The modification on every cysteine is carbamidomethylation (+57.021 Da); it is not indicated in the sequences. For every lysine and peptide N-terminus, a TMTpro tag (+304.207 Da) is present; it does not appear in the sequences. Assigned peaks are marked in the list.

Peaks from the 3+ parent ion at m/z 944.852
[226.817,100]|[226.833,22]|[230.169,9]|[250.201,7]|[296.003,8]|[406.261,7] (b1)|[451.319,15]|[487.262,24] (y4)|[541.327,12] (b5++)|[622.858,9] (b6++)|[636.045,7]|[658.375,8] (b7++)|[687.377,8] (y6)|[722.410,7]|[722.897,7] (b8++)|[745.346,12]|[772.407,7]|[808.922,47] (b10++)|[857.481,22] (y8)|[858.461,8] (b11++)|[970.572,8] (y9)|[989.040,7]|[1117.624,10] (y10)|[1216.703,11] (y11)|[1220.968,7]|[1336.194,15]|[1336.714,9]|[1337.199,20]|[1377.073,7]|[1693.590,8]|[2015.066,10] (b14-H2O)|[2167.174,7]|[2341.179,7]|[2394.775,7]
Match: TGKGEYAEGDVFLGLTVPQSR - firm, 99%
Mods: only the fixed ones; Chemical formula: C114[13C]14H204N28[15N]4O39; Intensity explained: 40%; Protein's organism: Bdellovibrio bacteriovorus; Neutral mass: 2831.534 Da; Residues the ladder does not order: G2-E5, G9-D10, G14-L15, T16-V17, P18-R21

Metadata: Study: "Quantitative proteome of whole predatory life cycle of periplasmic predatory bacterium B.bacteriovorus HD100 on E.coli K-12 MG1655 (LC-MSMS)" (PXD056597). Organism(s): Bdellovibrio bacteriovorus HD100. Sample conditions: strain: HD100 and K-12 MG1655; material: cell pellet; genotype: wild type; medium: Ca/HEPES buffer. enzyme=trypsin. For these measurements the instrument was Orbitrap Fusion Lumos.